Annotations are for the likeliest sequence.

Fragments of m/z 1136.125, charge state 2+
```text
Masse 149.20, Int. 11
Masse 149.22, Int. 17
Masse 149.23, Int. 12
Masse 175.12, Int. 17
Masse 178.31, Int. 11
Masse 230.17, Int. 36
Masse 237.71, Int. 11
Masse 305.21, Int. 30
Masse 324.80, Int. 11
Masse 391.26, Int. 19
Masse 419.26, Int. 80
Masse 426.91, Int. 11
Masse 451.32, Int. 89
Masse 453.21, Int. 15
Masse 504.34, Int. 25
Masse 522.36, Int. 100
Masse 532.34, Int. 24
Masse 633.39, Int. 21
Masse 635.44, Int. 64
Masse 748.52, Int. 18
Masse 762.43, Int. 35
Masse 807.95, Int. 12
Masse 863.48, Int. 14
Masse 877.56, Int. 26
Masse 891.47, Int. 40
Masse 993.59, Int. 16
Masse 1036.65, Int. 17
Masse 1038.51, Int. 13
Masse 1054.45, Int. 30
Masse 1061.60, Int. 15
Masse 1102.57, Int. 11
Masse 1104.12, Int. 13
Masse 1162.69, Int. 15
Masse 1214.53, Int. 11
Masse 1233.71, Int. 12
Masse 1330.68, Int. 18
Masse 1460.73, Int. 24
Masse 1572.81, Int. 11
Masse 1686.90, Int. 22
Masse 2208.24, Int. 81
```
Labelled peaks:
451.32 y1 +K[TMTpro]
522.36 y2 +A
635.44 y3 +I
748.52 y4 +I
877.56 y5 +E
1162.69 y8 +GLD
419.26 b1 +[TMTpro]-N
532.34 b2 +L
633.39 b3 +T
762.43 b4 +E
891.47 b5 +E
1038.51 b6 +M[Oxidation]
1102.57 b8-CH4SO
1330.68 b10-CH4SO
1572.81 b12-CH4SO
391.26 a1
504.34 a2
863.48 a5
1104.12 prec-CH4SO++
305.21 intact tag
Best hit: [TMTpro]-NLTEEM[Oxidation]AGLDEIIAK[TMTpro] (almost certain)
Mods: a TMTpro tag on the N-terminus, oxidation on M6 and a TMTpro tag on K15
Theoretical neutral mass: 2270.2325 Da
Cleavages seen: 12 of 14
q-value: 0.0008
Protein match: Myosin-6 (Myh6, Q02566)
Residues: 979-993
Protein's organism: Mus musculus
Measured neutral mass: 2270.235 Da

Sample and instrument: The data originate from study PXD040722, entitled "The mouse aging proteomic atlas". In terms of species, the sample is from Mus musculus. Cleavage enzyme: trypsin. Run on Orbitrap Fusion Lumos.